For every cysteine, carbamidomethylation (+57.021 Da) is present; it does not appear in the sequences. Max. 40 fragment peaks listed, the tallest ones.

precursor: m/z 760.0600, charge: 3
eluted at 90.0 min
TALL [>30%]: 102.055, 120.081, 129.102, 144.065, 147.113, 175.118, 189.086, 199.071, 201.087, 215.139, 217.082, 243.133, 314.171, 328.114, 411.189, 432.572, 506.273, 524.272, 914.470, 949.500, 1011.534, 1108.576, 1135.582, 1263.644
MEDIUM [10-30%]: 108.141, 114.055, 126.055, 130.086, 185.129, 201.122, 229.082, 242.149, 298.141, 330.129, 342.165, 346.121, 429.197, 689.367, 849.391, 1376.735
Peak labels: 147.11 y1 +K, 1011.53 y9, 506.27 y9++, 114.06 b1 +[Acetyl]-A, 229.08 b2 +D, 342.17 b3 +L, 429.20 b4 +S, 129.10 y1-H2O, 130.09 y1-NH3, 411.19 b4-H2O, 524.27 b5-H2O, 201.09 a2, 314.17 a3, 102.06 imm(E)
Call: [Acetyl]-ADLSLVDALTEPPPEIEGEIK
Estimated probability: 90%
Not ruled out: nothing close
PTMs: acetylation on the N-terminus; Intensity explained: 35%; Protein match: Microtubule-associated protein 4 (Map4, P27546); Protein's organism: Mus musculus; Measured neutral mass: 2277.158 Da

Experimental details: In terms of species, the sample is from Mus musculus. Sample details: strain: C57BL/6J; material: hippocampus; time: 7 days after status epilepticus induction. Proteins were cut into peptides with trypsin. These spectra were measured on Q Exactive.